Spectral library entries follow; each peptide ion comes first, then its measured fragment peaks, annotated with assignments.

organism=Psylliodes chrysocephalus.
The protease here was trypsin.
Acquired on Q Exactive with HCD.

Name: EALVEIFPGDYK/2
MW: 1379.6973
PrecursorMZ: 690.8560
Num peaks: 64
102.055 6 a1
110.072 5
120.081 26 imm F
129.102 21 y1-H2O
130.086 6 y1-NH3
136.076 13 imm Y
147.113 15 y1
155.082 7 PG internal
159.091 7
169.134 6
173.092 21 a2
180.102 33
183.077 14 b2-H2O
185.165 21 LV-CO internal
201.087 77 b2
201.119 9
204.135 6
207.112 8
213.087 9
213.160 10 LV internal
215.139 6 EI-CO internal
216.097 12
217.134 6 FP-CO internal
228.133 6
229.118 20 VE internal
230.077 16
243.133 7 EI internal
245.128 15 FP internal
251.103 7 DY-CO internal
261.126 6
268.165 10
270.108 12 PGD internal
279.098 6 DY internal
294.181 15
296.160 19 b3-H2O
310.177 22 y2
314.171 55 b3
315.168 7
342.202 14 LVE internal
360.158 6
367.235 13
376.222 33
385.246 7 a4
395.230 12 b4-H2O
397.184 8
405.172 6
413.238 11 b4
425.201 7 y3
433.173 6 PGDY internal
482.224 6 y4
517.261 28
518.270 5
524.269 8 b5-H2O
542.277 7 b5
561.266 9 y5-H2O
579.277 100 y5
631.324 7
703.342 11
726.345 47 y6
839.429 27 y7
950.459 9 y8-H2O
968.471 49 y8
1040.612 10
1067.540 28 y9
P(correct): 99%

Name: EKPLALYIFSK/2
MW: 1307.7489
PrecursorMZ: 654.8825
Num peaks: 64
104.053 5
110.072 7
120.081 13 imm F
129.102 100 y1-H2O
130.087 5 y1-NH3
131.118 10
136.076 28 imm Y
143.118 14
147.113 11 y1
159.092 8
171.113 5
175.119 5
183.149 24
197.129 4
201.124 4
211.144 15
217.136 8
219.149 8
222.124 14
225.123 7
234.145 10 y2
240.134 79 b2-H2O
242.150 29
245.130 14
247.075 14
254.150 3
258.145 6 b2
277.156 3
279.134 26
282.181 13 PLA internal
314.171 3
322.153 3
348.191 4 ALY internal
355.234 4
367.272 3
381.213 11 y3
395.267 10 PLAL internal
410.129 8
416.224 14
461.275 3 LALY internal
494.298 9 y4
526.313 32 y9^2+
529.312 4 b9-H2O^2+
530.334 5
558.330 12 PLALY internal
561.290 3
590.364 4 y10^2+
616.667 4
645.879 6 parent-H2O^2+
657.364 19 y5
671.415 8 PLALYI internal
714.390 37
770.445 10 y6
818.482 4
822.389 4
841.483 25 y7
900.467 14
952.429 3
953.428 9
954.585 9
1051.620 57 y9
1063.550 8
1065.522 3
1066.514 13
P(correct): 99%